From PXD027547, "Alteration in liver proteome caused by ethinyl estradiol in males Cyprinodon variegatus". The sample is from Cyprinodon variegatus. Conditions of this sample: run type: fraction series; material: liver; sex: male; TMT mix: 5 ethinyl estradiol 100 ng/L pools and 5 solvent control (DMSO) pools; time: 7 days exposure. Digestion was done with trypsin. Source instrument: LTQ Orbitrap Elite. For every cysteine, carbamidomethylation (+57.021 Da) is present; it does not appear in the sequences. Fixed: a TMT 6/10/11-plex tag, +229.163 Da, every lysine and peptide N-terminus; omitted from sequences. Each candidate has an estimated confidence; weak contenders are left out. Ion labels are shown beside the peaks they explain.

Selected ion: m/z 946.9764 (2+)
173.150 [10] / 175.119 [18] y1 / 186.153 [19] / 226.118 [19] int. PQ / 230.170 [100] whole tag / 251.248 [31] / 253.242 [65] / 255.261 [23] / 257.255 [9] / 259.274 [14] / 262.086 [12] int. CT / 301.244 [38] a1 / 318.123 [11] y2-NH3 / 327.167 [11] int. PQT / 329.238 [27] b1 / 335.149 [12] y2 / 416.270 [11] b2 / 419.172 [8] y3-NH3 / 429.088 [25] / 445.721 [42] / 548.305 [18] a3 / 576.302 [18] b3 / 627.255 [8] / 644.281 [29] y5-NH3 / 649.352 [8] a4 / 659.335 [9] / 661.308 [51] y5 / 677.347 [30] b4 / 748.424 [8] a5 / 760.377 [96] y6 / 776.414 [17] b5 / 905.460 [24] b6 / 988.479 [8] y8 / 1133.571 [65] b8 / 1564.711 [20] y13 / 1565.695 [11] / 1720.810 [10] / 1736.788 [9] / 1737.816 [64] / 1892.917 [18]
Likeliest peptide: VSCTVEIDVPQTCR 0.99
Precursor error: +2.5 ppm | Bonds covered: 10 of 13 | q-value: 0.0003 | Protein match: Vitellogenin domain-containing protein (A0A3Q2C9I7) | Residues: 66-79 | Precursor neutral mass: 1891.938 Da